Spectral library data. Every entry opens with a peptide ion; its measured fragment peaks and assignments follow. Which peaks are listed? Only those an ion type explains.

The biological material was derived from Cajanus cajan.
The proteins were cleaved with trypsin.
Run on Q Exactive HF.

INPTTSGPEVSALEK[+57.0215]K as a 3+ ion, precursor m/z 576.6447
130.087=14% = y1-NH3
147.113=15% = y1
171.113=35% = int(PT-CO)
181.097=18% = int(PT-H2O)
199.108=32% = int(PT)
200.140=7% = a2
211.108=25% = b2-NH3
227.103=16% = int(PE)
228.134=41% = b2
284.125=5% = int(GPE)
314.219=5% = y2-H2O
332.229=52% = y2
366.716=6% = y6 2+
383.192=5% = int(GPEV)
443.261=16% = y3-H2O
444.208=7% = int(PTTSG)
461.270=31% = y3
500.935=6% = y14 3+
529.299=26% = y9 2+
557.810=14% = y10 2+
574.356=40% = y4
601.325=14% = y11 2+
645.395=38% = y5
671.338=8% = b7
702.374=6% = y13 2+
732.425=100% = y6
750.899=28% = y14 2+
831.494=27% = y7
960.538=14% = y8
1057.589=49% = y9
1114.612=36% = y10
1201.642=26% = y11
1302.693=20% = y12
1403.737=5% = y13
Match probability: 90%

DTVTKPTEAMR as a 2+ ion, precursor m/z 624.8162
158.092=4% = y1-NH3
175.119=22% = y1
189.087=3% = a2
201.123=4% = int(TV)
217.082=15% = b2
230.150=14% = int(TK)
298.140=15% = b3-H2O
316.150=3% = b3
328.152=3% = int(PTE)
377.196=3% = y3
417.197=4% = b4
607.286=5% = y5
704.340=100% = y6
832.433=18% = y7
933.480=27% = y8
Match probability: 99%